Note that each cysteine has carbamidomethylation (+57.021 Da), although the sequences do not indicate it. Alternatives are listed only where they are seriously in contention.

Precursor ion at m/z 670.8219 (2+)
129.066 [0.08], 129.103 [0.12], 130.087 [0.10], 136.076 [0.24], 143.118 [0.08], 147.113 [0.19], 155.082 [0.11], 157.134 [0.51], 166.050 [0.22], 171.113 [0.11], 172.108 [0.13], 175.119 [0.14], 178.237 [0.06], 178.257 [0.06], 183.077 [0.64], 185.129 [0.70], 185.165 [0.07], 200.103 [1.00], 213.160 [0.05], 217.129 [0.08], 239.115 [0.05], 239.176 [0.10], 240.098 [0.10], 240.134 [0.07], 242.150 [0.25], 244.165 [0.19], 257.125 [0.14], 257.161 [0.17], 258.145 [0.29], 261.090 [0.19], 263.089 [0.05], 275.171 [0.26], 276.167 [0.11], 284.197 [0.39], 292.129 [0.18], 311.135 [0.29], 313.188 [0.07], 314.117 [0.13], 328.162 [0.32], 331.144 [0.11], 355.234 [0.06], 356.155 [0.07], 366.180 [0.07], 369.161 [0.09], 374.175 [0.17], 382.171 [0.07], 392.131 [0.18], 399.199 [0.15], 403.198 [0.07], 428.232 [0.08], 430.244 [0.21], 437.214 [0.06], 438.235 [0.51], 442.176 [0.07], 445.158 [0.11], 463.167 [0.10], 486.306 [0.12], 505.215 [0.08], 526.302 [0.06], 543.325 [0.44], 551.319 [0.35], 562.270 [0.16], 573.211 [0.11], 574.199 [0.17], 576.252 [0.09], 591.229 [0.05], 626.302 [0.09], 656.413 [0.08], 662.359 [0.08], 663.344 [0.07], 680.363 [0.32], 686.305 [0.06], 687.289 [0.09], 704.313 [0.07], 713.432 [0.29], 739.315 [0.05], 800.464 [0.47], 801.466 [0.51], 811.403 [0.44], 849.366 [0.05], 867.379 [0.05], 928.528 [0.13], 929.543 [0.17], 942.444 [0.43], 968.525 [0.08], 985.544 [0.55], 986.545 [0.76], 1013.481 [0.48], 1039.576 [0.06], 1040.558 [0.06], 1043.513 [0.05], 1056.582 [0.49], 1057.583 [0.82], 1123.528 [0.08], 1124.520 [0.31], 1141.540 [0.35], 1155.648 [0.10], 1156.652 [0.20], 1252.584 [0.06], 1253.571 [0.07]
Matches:
- AQQAMMELYQK [secure, 99%]
Mass error: +2.1 ppm
Cleavages seen: 9 of 10
Precursor neutral mass: 1339.629 Da
Residues whose order the peaks leave open: A1-Q2
Fragment ions: y1-H2O at 129.103, y1-NH3 at 130.087, immonium Y at 136.076, y1 at 147.113, a2 at 172.108, b2-NH3 at 183.077, b2 at 200.103, y2-H2O at 257.161, y2-NH3 at 258.145, y2 at 275.171, b3-NH3 at 311.135, b3 at 328.162, internal-QAM at 331.144, internal-MEL at 374.175, b4-NH3 at 382.171, internal-MME at 392.131, b4 at 399.199, y3 at 438.235, internal-AMME at 463.167, internal-MMEL at 505.215, y4 at 551.319, y9-H2O^2 at 562.270, y10-H2O^2 at 626.302, y5 at 680.363, y6 at 811.403, y7 at 942.444, y8 at 1013.481, y9-H2O at 1123.528, y9-NH3 at 1124.520, y9 at 1141.540

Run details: Source species: Moorella thermoacetica ATCC 39073. The sample: strain: ATCC 39073. Peptides were produced with trypsin as the protease. The instrument was Orbitrap Fusion Lumos, and the fragmentation method was HCD.